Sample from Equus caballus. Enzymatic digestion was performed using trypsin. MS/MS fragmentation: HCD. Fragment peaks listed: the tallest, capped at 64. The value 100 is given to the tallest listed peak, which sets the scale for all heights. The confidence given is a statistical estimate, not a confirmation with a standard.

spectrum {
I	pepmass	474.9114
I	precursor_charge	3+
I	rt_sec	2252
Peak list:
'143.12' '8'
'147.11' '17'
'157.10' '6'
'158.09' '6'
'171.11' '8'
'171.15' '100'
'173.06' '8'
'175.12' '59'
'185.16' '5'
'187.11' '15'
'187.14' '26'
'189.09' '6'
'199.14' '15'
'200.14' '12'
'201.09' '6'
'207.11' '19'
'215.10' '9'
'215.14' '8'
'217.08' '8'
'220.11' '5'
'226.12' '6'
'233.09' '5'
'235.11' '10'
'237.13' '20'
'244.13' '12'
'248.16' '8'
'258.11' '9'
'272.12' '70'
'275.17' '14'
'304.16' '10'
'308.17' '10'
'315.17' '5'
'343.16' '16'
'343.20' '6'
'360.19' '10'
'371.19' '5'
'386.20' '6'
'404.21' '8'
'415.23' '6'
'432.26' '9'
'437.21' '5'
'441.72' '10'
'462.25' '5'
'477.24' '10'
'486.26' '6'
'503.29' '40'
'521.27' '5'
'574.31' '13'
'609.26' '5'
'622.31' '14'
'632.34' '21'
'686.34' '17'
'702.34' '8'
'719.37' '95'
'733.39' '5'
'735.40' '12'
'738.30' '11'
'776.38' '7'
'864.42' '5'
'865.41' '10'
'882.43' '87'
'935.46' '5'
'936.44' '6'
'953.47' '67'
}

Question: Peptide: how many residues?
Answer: Number of residues: 13.

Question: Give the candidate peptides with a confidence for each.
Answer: {"VVGDVAYSEAKER": 0.99}

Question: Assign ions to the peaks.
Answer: 175.12 = y1, 304.16 = y2, 432.26 = y3, 503.29 = y4, 632.34 = y5, 719.37 = y6, 360.19 = y6++, 882.43 = y7, 441.72 = y7++, 953.47 = y8, 477.24 = y8++, 199.14 = b2, 371.19 = b4, 158.09 = y1-NH3, 415.23 = y3-NH3, 486.26 = y4-NH3, 702.34 = y6-NH3, 864.42 = y7-H2O, 865.41 = y7-NH3, 935.46 = y8-H2O, 936.44 = y8-NH3, 686.34 = b7-H2O, 171.15 = a2, 343.20 = a4, 143.12 = int VA-CO, 157.10 = int VG, 171.11 = int VA, 173.06 = int GD, 187.11 = int DV-CO, 189.09 = int SE-CO, 200.14 = int AK, 201.09 = int EA, 207.11 = int AY-CO, 215.10 = int DV, 217.08 = int SE, 235.11 = int AY, 272.12 = int VGD, 343.16 = int GDVA
Likely interfering peptide: VHAENGELVAEGAK, 3+, precursor 475.25. Ions: 147.11 = y1, 237.13 = b2, 275.17 = y3, 308.17 = b3, 404.21 = y4, 437.21 = b4